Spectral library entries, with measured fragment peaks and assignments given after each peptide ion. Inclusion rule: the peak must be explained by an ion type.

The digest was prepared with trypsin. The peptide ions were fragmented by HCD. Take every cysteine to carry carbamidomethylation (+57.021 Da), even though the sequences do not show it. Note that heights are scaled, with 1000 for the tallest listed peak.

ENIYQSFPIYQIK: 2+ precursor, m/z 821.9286
m=1286.67 h=338 "y10" | m=1123.61 h=132 "y9" | m=1106.59 h=232 "y9-NH3" | m=995.56 h=446 "y8" |
m=908.53 h=187 "y7" | m=761.46 h=640 "y6" | m=615.35 h=106 "internal PIYQI" | m=551.32 h=253 "y4" |
m=371.23 h=108 "y3-NH3" | m=357.18 h=383 "b3" | m=339.17 h=185 "b3-H2O" | m=260.20 h=134 "y2" |
m=244.09 h=1000 "b2" | m=226.08 h=406 "b2-H2O" | m=216.10 h=158 "a2"
Reliability: 99%

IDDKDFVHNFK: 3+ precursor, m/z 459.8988
m=906.45 h=546 "y7" | m=791.42 h=362 "y6" | m=644.36 h=248 "y5" | m=632.80 h=581 "y10++" |
m=575.28 h=151 "y9++" | m=545.28 h=524 "y4" | m=518.28 h=208 "y8++ 13C" | m=517.77 h=193 "y8++" |
m=499.23 h=141 "internal DFVH" | m=474.18 h=174 "internal DDKD" | m=408.23 h=419 "y3" | m=359.16 h=165 "b6-NH3++" |
m=294.18 h=243 "y2" | m=229.12 h=182 "b2" | m=201.12 h=746 "a2" | m=147.11 h=1000 "y1"
Reliability: 99%

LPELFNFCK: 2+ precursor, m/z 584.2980
m=1054.50 h=262 "y8" | m=957.45 h=679 "y7" | m=940.42 h=161 "y7-NH3" | m=939.45 h=105 "y7-H2O" |
m=828.41 h=620 "y6" | m=715.33 h=554 "y5" | m=601.30 h=89 "internal PELFN" | m=568.26 h=214 "y4" |
m=551.23 h=70 "y4-NH3" | m=527.76 h=1000 "y8++" | m=454.21 h=154 "y3" | m=340.19 h=383 "b3" |
m=307.14 h=338 "y2" | m=289.14 h=96 "y2-H2O" | m=262.12 h=98 "internal FN" | m=234.12 h=159 "internal FN-CO" |
m=227.10 h=662 "internal PE" | m=211.14 h=212 "b2" | m=199.11 h=476 "internal PE-CO" | m=183.15 h=255 "a2" |
m=147.11 h=354 "y1" | m=133.04 h=105 "Imm-C(cam)" | m=130.09 h=182 "y1-NH3" | m=129.10 h=350 "y1-H2O"
Reliability: 99%

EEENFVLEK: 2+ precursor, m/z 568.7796
m=878.47 h=297 "y7" | m=861.44 h=125 "y7-NH3" | m=749.42 h=270 "y6" | m=635.38 h=301 "y5" |
m=631.24 h=288 "b5-H2O" | m=488.31 h=335 "y4" | m=484.17 h=164 "b4-H2O" | m=391.16 h=126 "internal ENF" |
m=389.24 h=720 "y3" | m=361.19 h=88 "internal NFV" | m=276.16 h=348 "y2" | m=259.09 h=150 "b2" |
m=258.14 h=342 "y2-H2O" | m=241.08 h=513 "b2-H2O" | m=231.10 h=474 "a2" | m=147.11 h=897 "y1" |
m=130.09 h=433 "y1-NH3" | m=129.10 h=1000 "y1-H2O" | m=120.08 h=559 "Imm-F"
Reliability: 99%